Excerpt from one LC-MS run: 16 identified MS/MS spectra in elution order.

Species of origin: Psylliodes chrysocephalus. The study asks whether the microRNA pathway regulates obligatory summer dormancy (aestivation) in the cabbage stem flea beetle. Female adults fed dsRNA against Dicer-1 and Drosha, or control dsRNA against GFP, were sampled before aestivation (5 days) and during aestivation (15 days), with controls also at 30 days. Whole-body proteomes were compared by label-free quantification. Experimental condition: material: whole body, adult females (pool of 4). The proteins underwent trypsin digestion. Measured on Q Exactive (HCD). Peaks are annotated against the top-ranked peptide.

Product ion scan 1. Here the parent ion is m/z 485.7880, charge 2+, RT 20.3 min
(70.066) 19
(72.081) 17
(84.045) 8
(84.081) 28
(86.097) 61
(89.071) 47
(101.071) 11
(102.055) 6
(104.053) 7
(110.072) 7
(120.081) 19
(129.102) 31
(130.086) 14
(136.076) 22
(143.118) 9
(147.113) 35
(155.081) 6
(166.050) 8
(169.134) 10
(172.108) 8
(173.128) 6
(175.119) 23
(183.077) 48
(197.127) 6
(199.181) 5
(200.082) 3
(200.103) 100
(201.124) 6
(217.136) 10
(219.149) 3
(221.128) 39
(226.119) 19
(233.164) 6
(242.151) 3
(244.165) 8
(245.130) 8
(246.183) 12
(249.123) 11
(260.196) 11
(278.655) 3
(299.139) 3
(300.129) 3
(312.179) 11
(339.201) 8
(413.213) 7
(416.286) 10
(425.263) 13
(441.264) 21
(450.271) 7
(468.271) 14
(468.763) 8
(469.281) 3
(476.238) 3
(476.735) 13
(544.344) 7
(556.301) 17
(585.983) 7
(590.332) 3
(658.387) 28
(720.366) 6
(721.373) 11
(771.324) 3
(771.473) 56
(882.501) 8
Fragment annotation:
y1	147.113
y2	246.183
y4	416.286
y5	544.344
y6	658.387
y7	771.473
y8++	450.271
b2	200.103
y1-H2O	129.102
y1-NH3	130.086
y8-NH3	882.501
b2-NH3	183.077
a2	172.108
QL internal	242.151
NQG internal	300.129
LNQG internal	413.213
V immonium	72.081
Q-NH3 immonium	84.045
K-NH3 immonium	84.081
L/I immonium	86.097
Q immonium	101.071
Peptide: AQLNQGLVK
Confidence: 0.99

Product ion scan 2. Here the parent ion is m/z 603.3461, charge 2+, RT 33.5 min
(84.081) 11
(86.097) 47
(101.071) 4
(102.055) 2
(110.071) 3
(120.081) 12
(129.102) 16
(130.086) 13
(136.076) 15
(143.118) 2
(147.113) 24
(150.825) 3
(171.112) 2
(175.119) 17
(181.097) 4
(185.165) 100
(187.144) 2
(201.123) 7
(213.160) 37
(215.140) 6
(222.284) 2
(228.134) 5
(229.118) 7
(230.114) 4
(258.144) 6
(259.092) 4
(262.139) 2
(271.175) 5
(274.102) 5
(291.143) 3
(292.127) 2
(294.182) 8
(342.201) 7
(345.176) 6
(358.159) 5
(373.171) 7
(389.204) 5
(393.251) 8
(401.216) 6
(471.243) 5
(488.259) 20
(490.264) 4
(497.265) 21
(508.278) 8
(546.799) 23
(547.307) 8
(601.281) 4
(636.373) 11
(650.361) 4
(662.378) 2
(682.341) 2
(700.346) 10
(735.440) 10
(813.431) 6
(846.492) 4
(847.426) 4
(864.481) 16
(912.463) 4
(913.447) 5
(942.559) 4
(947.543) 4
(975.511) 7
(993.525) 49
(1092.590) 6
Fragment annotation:
y1	147.113
y2	294.182
y3	393.251
y4	508.278
y5	636.373
y6	735.440
y7	864.481
y8	993.525
y8++	497.265
y9	1092.590
y9++	546.799
b2	213.160
b3	342.201
b4	471.243
b7	813.431
y1-H2O	129.102
y1-NH3	130.086
y4-H2O	490.264
y8-H2O	975.511
y8-H2O++	488.259
a2	185.165
VE-CO internal	201.123
VE internal	229.118
EE internal	259.092
VEE internal	358.159
K-NH3 immonium	84.081
L/I immonium	86.097
E immonium	102.055
F immonium	120.081
Peptide: LVEEVKDVFK
Confidence: 0.90

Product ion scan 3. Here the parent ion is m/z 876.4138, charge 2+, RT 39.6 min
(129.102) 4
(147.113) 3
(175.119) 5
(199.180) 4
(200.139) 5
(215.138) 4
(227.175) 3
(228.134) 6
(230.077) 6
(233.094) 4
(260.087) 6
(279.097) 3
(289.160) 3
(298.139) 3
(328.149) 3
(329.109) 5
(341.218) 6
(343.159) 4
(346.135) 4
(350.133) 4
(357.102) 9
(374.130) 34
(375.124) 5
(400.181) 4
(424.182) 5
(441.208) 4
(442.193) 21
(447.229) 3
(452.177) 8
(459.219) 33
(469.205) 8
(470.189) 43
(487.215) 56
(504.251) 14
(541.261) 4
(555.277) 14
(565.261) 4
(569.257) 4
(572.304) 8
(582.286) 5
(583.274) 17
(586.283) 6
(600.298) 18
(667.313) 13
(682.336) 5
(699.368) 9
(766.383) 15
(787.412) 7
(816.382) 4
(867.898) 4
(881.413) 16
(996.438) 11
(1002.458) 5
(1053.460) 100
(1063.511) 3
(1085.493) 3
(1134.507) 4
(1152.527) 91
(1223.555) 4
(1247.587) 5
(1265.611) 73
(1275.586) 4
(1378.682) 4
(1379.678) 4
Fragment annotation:
y1	175.119
y2	289.160
y4	447.229
y5	504.251
y6	667.313
y7	766.383
y8	881.413
y8++	441.208
y9	996.438
y10	1053.460
y11	1152.527
y12	1265.611
y13	1378.682
b3	260.087
b4	374.130
b5	487.215
b6	600.298
b7	699.368
y11-H2O	1134.507
y12-H2O	1247.587
b4-NH3	357.102
b5-H2O	469.205
b5-NH3	470.189
b6-H2O	582.286
b6-NH3	583.274
b7-NH3	682.336
a4	346.135
a5	459.219
a6	572.304
precursor-NH3++	867.898
II-CO internal	199.180
NI-CO internal	200.139
II internal	227.175
NI internal	228.134
DN internal	230.077
NII internal	341.218
DNI internal	343.159
GDNI internal	400.181
y13 M+1	1379.678
Peptide: SGDNIIVGDDVYGGTNR
Confidence: 0.99

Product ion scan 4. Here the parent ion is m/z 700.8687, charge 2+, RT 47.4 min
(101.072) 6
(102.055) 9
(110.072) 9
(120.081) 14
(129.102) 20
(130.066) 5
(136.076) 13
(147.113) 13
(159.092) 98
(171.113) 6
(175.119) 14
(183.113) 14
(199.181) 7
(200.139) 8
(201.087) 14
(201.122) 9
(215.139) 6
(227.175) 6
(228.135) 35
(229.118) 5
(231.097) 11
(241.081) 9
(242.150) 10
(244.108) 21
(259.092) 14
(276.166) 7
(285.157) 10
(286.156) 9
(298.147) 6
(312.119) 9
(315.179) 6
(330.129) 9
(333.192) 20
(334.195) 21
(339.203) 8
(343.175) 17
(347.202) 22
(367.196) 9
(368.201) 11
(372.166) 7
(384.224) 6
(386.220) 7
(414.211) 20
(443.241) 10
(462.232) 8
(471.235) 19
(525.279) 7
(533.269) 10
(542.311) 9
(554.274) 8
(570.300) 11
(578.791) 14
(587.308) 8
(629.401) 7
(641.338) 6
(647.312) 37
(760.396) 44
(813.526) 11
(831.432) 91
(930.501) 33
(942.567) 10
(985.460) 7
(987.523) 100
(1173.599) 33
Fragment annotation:
y1	175.119
y2	276.166
y3	347.202
y4	462.232
y5	533.269
y6	647.312
y7	760.396
y8	831.432
y9	930.501
y10	987.523
y11	1173.599
y11++	587.308
b3	228.135
b4	414.211
b5	471.235
b6	570.300
b7	641.338
y11-NH3++	578.791
a2	101.072
a3	200.139
a4	386.220
a5	443.241
a6	542.311
AV internal	171.113
WG internal	244.108
VW internal	286.156
VWG internal	343.175
W immonium	159.092
Peptide: GAVWGVALNADATR
Confidence: 0.99

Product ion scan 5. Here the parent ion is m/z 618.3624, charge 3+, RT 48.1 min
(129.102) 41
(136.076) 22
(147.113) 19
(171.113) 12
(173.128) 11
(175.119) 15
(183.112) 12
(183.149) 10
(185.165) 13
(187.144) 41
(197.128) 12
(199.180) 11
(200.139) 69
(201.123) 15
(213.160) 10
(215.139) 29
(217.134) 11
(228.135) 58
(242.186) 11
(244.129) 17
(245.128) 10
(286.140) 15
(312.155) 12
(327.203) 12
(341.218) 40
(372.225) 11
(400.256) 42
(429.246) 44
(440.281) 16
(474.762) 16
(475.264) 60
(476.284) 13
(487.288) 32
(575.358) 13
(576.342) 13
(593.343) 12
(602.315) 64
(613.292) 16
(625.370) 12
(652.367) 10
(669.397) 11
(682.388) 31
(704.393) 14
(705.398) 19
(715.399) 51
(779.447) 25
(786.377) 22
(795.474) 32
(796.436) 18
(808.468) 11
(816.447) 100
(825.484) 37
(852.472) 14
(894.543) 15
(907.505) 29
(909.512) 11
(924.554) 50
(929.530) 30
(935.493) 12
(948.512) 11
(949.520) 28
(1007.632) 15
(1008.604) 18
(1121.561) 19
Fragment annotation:
y1	147.113
y4	400.256
y5	487.288
y6	602.315
y7	715.399
y8	816.447
y9	929.530
b2	242.186
b6	669.397
b8	825.484
b9	924.554
y1-H2O	129.102
b6-NH3	652.367
Peptide: LKVVDNVGVITIDSPGVK
Confidence: 0.99
Probably mixed in: IGDPFEVSTIR, 2+, precursor 617.33. Ions: b2 171.113, y1 175.119, b3 286.140, y4 476.284, y6 704.393, y8 948.512

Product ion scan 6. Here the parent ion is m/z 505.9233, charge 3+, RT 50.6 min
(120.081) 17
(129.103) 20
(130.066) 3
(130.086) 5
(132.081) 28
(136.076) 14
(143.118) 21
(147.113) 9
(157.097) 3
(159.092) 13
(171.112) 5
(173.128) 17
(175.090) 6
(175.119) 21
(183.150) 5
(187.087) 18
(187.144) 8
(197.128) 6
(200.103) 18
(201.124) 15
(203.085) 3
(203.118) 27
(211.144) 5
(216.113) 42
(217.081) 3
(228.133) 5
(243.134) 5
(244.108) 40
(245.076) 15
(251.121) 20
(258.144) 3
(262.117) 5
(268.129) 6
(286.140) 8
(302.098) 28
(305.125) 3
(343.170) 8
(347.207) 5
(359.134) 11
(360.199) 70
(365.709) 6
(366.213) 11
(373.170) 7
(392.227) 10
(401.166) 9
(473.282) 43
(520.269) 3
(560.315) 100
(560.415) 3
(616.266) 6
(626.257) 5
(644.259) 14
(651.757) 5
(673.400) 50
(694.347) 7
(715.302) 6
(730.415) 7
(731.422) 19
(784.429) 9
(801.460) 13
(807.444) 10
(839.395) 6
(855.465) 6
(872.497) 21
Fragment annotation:
y1	175.119
y3	360.199
y4	473.282
y5	560.315
y6	673.400
y7	801.460
y8	872.497
b2	244.108
b3	359.134
b7	715.302
y3-NH3	343.170
y7-NH3	784.429
y7-H2O++	392.227
y8-NH3	855.465
b6-H2O	626.257
a2	216.113
GV-CO internal	129.103
VA-CO internal	143.118
GV internal	157.097
VA internal	171.112
LS-CO internal	173.128
AQ internal	200.103
LS internal	201.124
DE-CO internal	217.081
GVA internal	228.133
DE internal	245.076
SIG internal	258.144
EGV-H2O internal	268.129
EGV internal	286.140
DEG internal	302.098
DEGV internal	401.166
W immonium	159.092
Peptide: GWDEGVAQLSIGQR
Confidence: 0.99

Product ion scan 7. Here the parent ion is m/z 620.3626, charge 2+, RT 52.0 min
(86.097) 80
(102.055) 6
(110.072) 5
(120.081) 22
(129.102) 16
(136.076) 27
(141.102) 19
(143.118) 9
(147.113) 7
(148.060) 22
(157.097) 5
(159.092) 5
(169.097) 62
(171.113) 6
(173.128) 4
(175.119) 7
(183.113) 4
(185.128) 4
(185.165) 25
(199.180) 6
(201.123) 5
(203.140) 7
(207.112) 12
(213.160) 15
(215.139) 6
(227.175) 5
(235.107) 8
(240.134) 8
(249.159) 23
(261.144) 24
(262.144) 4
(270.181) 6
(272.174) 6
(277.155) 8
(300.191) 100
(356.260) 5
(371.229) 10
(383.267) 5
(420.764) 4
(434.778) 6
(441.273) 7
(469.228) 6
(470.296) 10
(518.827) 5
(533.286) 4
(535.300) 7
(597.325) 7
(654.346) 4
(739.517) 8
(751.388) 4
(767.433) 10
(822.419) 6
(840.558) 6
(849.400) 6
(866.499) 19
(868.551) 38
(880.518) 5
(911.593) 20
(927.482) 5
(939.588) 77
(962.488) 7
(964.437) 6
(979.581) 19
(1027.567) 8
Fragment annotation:
y1	148.060
y2	261.144
y9	1027.567
b2	213.160
b3	270.181
b4	383.267
b8	866.499
b9	979.581
a2	185.165
PEEI internal	469.228
L/I immonium	86.097
E immonium	102.055
Peptide: IVGLKPEEILE
Confidence: 0.99

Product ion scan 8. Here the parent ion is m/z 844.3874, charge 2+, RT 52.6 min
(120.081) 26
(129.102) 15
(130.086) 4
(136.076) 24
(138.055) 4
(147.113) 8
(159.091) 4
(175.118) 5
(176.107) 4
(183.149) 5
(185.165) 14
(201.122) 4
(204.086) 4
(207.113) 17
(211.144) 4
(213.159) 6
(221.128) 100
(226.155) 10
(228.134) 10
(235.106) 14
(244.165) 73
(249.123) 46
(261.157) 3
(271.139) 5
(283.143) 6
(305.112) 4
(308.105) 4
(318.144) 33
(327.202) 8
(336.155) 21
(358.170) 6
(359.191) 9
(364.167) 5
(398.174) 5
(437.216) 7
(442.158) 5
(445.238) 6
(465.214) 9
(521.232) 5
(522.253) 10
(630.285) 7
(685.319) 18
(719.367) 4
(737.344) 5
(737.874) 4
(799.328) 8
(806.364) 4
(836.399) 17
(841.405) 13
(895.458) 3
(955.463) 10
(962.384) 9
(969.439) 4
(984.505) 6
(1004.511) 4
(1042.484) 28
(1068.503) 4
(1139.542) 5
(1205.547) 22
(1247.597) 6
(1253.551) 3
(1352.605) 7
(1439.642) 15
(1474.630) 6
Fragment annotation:
y1	147.113
y2	244.165
y3	359.191
y4	522.253
y5	685.319
y7	841.405
y8	955.463
y9	1042.484
y10	1205.547
y11	1352.605
y12	1439.642
b2	249.123
b3	336.155
y1-H2O	129.102
y1-NH3	130.086
y2-H2O	226.155
b3-H2O	318.144
b4-H2O	465.214
a2	221.128
FS-CO internal	207.113
FS internal	235.106
NGV internal	271.139
SNGV internal	358.170
SFY internal	398.174
YYD internal	442.158
F immonium	120.081
Y immonium	136.076
Peptide: TFSFYSNGVYYDPK
Confidence: 0.99

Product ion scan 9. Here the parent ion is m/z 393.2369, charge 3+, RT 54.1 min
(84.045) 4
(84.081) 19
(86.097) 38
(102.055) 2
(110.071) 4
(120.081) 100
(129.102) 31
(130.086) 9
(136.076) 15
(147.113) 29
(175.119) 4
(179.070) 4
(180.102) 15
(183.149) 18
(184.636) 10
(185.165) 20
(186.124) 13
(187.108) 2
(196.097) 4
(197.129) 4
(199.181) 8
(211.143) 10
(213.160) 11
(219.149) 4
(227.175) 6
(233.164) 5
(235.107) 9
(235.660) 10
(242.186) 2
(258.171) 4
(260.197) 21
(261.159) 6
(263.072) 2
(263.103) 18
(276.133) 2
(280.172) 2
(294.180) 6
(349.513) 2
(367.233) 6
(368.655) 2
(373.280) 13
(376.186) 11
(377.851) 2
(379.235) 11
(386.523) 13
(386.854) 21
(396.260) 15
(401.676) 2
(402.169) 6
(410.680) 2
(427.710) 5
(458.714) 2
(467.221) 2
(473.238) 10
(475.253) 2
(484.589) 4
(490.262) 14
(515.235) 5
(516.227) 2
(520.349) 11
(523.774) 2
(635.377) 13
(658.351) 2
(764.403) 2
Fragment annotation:
y1	147.113
y2	260.197
y3	373.280
y4	520.349
y5	635.377
b2	186.124
b4	396.260
b6	658.351
y1-H2O	129.102
y1-NH3	130.086
y2-H2O	242.186
b4-NH3	379.235
PI-CO internal	183.149
LL-CO internal	199.181
PI internal	211.143
LL internal	227.175
IF-CO internal	233.164
FD-CO internal	235.107
IF internal	261.159
FD internal	263.103
IFD internal	376.186
PIFD internal	473.238
K-NH3 immonium	84.081
L/I immonium	86.097
F immonium	120.081
Peptide: GKPIFDFLLK
Confidence: 0.99

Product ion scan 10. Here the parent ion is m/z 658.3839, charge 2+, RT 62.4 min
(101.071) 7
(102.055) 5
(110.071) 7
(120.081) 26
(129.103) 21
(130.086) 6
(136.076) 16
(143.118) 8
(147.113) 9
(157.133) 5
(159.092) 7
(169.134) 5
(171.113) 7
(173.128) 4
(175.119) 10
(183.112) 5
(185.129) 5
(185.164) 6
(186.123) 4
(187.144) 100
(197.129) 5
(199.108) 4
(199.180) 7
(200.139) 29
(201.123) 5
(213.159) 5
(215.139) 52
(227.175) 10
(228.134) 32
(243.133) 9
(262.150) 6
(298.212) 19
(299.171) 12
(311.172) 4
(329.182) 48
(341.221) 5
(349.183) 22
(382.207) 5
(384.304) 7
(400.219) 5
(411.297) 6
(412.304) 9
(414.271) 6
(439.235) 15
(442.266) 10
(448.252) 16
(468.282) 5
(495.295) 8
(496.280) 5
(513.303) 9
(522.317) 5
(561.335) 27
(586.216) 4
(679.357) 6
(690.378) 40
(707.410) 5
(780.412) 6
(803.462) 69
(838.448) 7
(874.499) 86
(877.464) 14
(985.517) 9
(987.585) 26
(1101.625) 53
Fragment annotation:
y1	175.119
y2	262.150
y3	349.183
y4	448.252
y5	561.335
y6	690.378
y7	803.462
y8	874.499
y9	987.585
y10	1101.625
b2	215.139
b3	329.182
b4	442.266
b5	513.303
b2-H2O	197.129
b3-H2O	311.172
b5-H2O	495.295
b5-NH3	496.280
a2	187.144
a4	414.271
LA-CO internal	157.133
LA internal	185.129
LV-CO internal	185.164
LN-CO internal	200.139
LV internal	213.159
LN internal	228.134
LE internal	243.133
LAL internal	298.212
NLA internal	299.171
LNL internal	341.221
E immonium	102.055
Peptide: TLNLALELVSSR
Confidence: 0.99

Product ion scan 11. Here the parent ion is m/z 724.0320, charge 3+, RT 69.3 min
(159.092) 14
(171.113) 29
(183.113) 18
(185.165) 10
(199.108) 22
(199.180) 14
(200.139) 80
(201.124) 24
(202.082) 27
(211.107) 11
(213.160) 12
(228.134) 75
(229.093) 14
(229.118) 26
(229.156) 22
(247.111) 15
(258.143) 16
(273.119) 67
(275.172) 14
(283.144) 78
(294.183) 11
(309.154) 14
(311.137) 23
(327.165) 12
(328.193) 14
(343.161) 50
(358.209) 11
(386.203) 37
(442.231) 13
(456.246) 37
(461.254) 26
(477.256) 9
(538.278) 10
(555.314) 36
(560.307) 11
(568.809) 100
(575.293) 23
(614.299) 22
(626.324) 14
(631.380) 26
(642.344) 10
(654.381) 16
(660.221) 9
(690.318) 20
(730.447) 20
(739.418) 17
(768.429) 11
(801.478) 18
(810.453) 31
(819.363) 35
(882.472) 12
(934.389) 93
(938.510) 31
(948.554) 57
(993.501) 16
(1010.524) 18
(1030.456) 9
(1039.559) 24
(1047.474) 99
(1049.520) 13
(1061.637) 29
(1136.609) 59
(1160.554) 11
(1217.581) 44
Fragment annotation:
y2	275.172
y3	461.254
y4	575.293
y5	690.318
y6	819.363
y7	934.389
y8	1047.474
y9	1160.554
y10	1217.581
b2	228.134
b3	343.161
b4	456.246
b5	555.314
b6	654.381
b7	768.429
b8	882.472
b10	1010.524
y2-NH3	258.143
y8-NH3	1030.456
b2-NH3	211.107
b10-NH3	993.501
a2	200.139
GI internal	171.113
IV-CO internal	185.165
LD-CO internal	201.124
IV internal	213.160
NN internal	229.093
LD internal	229.118
W immonium	159.092
Peptide: NLDIVVNNAGILDEDNWQK
Confidence: 0.99
Probably mixed in: SNALIFAVGLSNLK, 2+, precursor 723.92. Ions: b2 202.082, b3 273.119, b4 386.203, y6 631.380, y7 730.447, y8 801.478, y9 948.554, y10 1061.637

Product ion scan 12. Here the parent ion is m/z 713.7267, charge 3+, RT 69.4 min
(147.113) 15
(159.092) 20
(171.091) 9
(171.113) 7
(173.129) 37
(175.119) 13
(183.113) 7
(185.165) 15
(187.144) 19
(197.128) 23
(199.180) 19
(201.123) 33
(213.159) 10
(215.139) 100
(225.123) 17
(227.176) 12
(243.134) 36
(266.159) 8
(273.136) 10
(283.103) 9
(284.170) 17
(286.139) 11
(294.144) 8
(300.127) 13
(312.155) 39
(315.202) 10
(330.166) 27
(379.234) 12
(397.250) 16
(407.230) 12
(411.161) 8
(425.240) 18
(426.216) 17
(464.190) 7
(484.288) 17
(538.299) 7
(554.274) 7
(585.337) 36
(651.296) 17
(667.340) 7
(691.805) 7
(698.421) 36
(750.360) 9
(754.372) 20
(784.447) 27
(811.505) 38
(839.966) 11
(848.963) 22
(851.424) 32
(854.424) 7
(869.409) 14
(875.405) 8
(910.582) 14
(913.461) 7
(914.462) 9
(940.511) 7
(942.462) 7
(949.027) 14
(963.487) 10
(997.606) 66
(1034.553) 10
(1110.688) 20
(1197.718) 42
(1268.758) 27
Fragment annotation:
y1	147.113
y2	284.170
y4	484.288
y5	585.337
y6	698.421
y7	811.505
y8	910.582
y9	997.606
y10	1110.688
y11	1197.718
y12	1268.758
y15++	784.447
y16++	848.963
y18++	949.027
b2	243.134
b3	330.166
b9	942.462
y2-H2O	266.159
y16-H2O++	839.966
y18-NH3++	940.511
b2-H2O	225.123
b3-H2O	312.155
b4-H2O	425.240
a2	215.139
a9	914.462
LS-CO internal	173.129
LS-H2O internal	183.113
VL-CO internal	185.165
LL-CO internal	199.180
LS internal	201.123
VL internal	213.159
LL internal	227.176
Peptide: ELSLEGNQASISVLLTSLHK
Confidence: 0.99

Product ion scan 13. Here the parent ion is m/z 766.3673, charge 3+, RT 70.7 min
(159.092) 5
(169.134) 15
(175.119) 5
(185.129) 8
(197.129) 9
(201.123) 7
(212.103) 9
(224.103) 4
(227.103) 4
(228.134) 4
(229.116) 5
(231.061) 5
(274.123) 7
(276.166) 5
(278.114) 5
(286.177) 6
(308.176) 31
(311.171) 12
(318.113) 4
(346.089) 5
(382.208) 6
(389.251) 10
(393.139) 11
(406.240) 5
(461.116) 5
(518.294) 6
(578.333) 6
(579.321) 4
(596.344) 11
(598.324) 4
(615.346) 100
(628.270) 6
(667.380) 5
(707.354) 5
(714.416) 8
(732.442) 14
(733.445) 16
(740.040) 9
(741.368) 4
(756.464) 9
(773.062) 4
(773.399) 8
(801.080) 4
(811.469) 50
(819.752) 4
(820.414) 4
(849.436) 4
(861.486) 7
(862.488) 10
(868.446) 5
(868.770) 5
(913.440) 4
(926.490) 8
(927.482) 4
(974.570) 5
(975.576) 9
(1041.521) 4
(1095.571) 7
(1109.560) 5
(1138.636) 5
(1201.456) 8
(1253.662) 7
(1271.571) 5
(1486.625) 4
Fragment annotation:
y1	175.119
y2	276.166
y3	389.251
y4	518.294
y5	615.346
y5++	308.176
y6	714.416
y7	811.469
y7++	406.240
y8	926.490
y9	1041.521
y11	1271.571
b2	185.129
b3	286.177
b6	596.344
b7	667.380
b9	913.440
b14	1486.625
y5-NH3	598.324
b6-H2O	578.333
PV-CO internal	169.134
PV internal	197.129
DL-CO internal	201.123
PN internal	212.103
PE internal	227.103
DL internal	229.116
DD internal	231.061
PNV internal	311.171
AMD internal	318.113
DDD internal	346.089
PNVA internal	382.208
DDDD internal	461.116
Peptide: ALTPNVAMDLDDDDPVPEITR
Confidence: 0.99

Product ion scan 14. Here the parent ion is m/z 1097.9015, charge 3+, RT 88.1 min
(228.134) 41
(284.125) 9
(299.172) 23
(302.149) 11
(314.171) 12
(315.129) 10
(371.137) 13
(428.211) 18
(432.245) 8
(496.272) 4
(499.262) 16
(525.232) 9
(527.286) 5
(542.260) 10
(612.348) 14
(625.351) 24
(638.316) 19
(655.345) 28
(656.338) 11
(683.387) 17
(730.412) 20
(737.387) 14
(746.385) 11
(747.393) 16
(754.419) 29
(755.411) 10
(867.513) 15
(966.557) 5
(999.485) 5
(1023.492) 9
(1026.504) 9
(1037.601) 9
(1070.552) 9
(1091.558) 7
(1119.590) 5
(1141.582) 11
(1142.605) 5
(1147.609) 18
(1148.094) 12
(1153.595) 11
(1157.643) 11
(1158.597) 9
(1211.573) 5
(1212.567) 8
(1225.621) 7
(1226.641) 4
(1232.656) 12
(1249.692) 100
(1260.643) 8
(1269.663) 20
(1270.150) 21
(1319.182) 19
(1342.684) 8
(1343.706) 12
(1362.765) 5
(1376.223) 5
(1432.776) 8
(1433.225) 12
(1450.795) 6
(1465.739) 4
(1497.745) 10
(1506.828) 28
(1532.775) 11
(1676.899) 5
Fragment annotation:
y4	499.262
y5	612.348
y6	683.387
y8	867.513
y9	966.557
y10	1037.601
y12	1249.692
y12++	625.351
y13	1362.765
y15	1506.828
y23++	1147.609
y25++	1269.663
y26++	1319.182
y30++	1532.775
b2	228.134
b3	299.172
b4	428.211
b5	542.260
b6	655.345
b7	754.419
y12-NH3	1232.656
y14-NH3	1432.776
y25-H2O++	1260.643
b5-NH3	525.232
b6-NH3	638.316
b7-NH3	737.387
PDA internal	284.125
IAE internal	314.171
AEN internal	315.129
Peptide: NIAENLVEDGATLQM[Oxidation]GIGSIPDAVLAALTNHK
Confidence: 0.99

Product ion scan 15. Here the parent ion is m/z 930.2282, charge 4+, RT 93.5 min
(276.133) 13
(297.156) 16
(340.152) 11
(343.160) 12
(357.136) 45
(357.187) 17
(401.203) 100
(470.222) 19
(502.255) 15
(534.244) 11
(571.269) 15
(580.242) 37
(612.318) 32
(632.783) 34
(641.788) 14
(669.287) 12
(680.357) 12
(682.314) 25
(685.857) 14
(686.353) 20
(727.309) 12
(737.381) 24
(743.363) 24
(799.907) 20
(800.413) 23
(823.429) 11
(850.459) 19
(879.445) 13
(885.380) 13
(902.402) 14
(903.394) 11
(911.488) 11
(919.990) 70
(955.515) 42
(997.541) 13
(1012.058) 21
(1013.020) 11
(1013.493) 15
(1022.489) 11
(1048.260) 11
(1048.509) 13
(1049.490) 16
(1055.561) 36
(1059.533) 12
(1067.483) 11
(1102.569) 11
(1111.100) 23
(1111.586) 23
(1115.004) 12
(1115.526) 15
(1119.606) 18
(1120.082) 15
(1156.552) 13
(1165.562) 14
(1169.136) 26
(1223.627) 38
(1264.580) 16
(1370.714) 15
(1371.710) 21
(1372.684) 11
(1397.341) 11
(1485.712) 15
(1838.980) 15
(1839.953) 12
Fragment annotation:
y4	401.203
y5	502.255
y8	823.429
y17	1838.980
y17++	919.990
y18++	955.515
y19++	1012.058
y20++	1055.561
y21++	1119.606
y22++	1169.136
b9	1067.483
y17-NH3++	911.488
y21-NH3++	1111.100
b6-NH3	669.287
b8-H2O	902.402
b8-NH3	903.394
b9-H2O	1049.490
b11-H2O	1264.580
Peptide: QVQSNESFFQSVVQSLAPELQQALHVALHTPPTS
Confidence: 0.90

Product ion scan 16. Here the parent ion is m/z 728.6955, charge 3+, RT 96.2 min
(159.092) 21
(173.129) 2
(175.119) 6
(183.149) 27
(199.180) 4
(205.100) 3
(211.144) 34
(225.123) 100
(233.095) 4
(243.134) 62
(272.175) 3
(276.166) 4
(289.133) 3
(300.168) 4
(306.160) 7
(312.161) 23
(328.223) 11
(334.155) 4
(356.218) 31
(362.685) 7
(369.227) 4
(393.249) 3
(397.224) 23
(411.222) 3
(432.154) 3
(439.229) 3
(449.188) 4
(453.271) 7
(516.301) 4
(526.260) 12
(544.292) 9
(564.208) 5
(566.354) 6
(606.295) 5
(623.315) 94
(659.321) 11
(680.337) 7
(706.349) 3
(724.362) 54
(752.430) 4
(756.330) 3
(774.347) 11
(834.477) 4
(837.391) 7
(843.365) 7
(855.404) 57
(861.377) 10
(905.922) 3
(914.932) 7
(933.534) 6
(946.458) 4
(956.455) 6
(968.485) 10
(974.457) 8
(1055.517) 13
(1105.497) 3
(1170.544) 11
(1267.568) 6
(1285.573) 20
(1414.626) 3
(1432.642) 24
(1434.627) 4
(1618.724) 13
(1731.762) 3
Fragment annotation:
y1	175.119
y2	276.166
y3	439.229
y4	526.260
y5	623.315
y5++	312.161
y6	724.362
y6++	362.685
y7	855.404
y8	968.485
y9	1055.517
y10	1170.544
y11	1285.573
y12	1432.642
y13	1618.724
y15++	914.932
b2	243.134
b3	356.218
b4	453.271
b5	566.354
b6	752.430
y6-H2O	706.349
y7-H2O	837.391
y11-H2O	1267.568
y12-H2O	1414.626
y15-H2O++	905.922
b2-H2O	225.123
a3	328.223
LP-CO internal	183.149
MT-CO internal	205.100
LP internal	211.144
MT internal	233.095
LW-CO internal	272.175
LW internal	300.168
WF-CO internal	306.160
WF internal	334.155
PLW internal	397.224
PLWF internal	544.292
WFDD internal	564.208
PLWFD internal	659.321
PLWFDD internal	774.347
W immonium	159.092
Peptide: [Acetyl]-SLLPLWFDDSLMTPSYTR
Confidence: 0.99